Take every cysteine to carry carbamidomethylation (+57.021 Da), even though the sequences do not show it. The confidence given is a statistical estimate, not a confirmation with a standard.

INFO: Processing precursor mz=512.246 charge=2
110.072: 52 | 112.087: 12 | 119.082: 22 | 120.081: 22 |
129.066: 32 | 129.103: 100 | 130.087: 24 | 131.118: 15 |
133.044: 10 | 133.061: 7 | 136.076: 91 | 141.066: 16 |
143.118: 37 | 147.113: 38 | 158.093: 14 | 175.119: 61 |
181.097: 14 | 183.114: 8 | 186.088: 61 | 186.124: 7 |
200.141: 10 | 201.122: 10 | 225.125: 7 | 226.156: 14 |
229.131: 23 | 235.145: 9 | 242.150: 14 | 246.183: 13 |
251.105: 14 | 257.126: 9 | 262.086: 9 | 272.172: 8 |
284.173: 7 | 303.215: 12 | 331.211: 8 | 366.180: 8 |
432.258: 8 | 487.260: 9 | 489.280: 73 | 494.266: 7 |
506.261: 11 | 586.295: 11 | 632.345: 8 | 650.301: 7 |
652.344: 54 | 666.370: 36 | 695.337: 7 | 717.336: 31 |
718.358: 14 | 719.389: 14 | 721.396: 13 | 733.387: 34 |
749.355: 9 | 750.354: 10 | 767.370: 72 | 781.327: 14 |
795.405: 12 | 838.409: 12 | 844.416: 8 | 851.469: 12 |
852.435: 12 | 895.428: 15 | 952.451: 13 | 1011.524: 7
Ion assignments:
- 112.087: imm. R-NH3
- 129.066: b2
- 136.076: imm. Y
- 158.093: a3
- 175.119: y1
- 186.088: b3
- 229.131: a4
- 257.126: b4
- 331.211: y3
- 432.258: y4
- 489.280: y5
- 652.344: y6
- 749.355: y7-H2O
- 767.370: y7
- 838.409: y8
- 895.428: y9
- 952.451: y10
Leading candidate: AGGAN[+0.9840]YGTGVR
Probability: 99%
Next best: none
PTMs: deamidation on N5; Calculated monoisotopic mass: 1022.4781 Da; Explained intensity: 42%; Measured neutral mass: 1022.477 Da; Residues whose order the peaks leave open: G9-V10

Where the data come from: The biological source of the sample is Bombyx mori. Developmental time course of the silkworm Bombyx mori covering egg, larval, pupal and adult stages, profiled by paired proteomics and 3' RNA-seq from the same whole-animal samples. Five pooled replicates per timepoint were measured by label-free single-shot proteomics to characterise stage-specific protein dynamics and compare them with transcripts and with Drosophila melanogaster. Recorded for this sample: material: whole animal; time: pupa, day 3 post-pupation; stage: pupa. Digestion was done with trypsin. Fragmentation by HCD; spectra measured on Orbitrap Exploris 480.